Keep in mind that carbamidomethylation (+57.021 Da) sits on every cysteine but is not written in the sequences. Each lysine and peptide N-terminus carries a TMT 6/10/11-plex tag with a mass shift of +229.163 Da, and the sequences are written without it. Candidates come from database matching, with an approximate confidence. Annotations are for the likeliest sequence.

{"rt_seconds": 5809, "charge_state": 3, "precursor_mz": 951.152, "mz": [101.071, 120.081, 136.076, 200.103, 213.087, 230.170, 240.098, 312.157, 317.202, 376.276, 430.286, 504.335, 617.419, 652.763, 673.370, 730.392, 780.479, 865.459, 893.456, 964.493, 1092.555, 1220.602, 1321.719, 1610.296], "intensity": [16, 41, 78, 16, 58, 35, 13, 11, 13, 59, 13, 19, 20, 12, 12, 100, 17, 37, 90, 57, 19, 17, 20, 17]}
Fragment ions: 376.276 is y1; 504.335 is y2; 617.419 is y3; 780.479 is y4; 1321.719 is y9; 317.202 is b1; 430.286 is b2; 673.370 is b4; 730.392 is b5; 893.456 is b6; 964.493 is b7; 1092.555 is b8; 1220.602 is b9; 865.459 is a6; 200.103 is internal AQ; 213.087 is internal PD; 312.157 is internal PDV; 101.071 is imm Q; 120.081 is imm F; 136.076 is imm Y; 230.170 is tag ion
Likeliest peptide: SLNEGYAQQFYPDVTEYLQK [very high]
Calculated mass: 2850.4482 Da
Cleavages seen: 13 of 19
From protein: Fructose-1,6-bisphosphatase 1 (fbp1b, Q7T337)
Location: 211-230
Precursor neutral mass: 2850.434 Da
Specificity: one end was not made by the enzyme
Order not fixed by the main ion series: N3-E4, F10-Y11, P12-E16

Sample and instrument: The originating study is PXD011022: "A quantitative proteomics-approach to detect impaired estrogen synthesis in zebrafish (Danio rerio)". The analysed material came from Danio rerio. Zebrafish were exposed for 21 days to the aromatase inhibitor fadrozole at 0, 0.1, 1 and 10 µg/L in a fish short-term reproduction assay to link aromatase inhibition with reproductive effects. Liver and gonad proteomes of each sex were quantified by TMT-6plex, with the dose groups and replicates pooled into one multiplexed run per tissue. Proteins were subjected to digestion with trypsin. Instrument for these spectra: Q Exactive.